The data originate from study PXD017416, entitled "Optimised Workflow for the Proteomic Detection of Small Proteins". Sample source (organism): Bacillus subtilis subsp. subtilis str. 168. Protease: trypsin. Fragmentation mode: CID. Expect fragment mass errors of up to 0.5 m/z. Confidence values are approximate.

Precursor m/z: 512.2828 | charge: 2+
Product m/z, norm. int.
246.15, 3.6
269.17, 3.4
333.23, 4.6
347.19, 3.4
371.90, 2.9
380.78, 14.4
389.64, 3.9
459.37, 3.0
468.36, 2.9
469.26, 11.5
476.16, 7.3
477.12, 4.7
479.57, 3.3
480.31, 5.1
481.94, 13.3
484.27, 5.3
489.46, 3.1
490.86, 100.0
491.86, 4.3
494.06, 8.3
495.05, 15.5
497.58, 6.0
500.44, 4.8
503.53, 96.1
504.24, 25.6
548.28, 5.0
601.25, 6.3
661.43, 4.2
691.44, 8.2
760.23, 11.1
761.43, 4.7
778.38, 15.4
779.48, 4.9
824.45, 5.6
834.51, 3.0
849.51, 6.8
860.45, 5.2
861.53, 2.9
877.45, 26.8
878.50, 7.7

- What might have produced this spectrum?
  [Carbamyl]-RYISQSVK, strong

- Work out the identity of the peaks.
  503.53 is precursor-H2O^2 | 877.45 is b7 | 504.24 is precursor-NH3^2 | 778.38 is b6 | 380.78 is b6-H2O^2 | 760.23 is b6-H2O | 691.44 is b5 | 878.50 is b7 isotope | 476.16 is b3 | 824.45 is y7 | 860.45 is b7-NH3 | 548.28 is y5 | 779.48 is b6 isotope | 333.23 is y3 | 661.43 is y6 | 246.15 is y2 | 459.37 is b3-NH3 | 861.53 is b7-NH3 isotope

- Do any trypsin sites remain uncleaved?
  It contains 1, located after R1.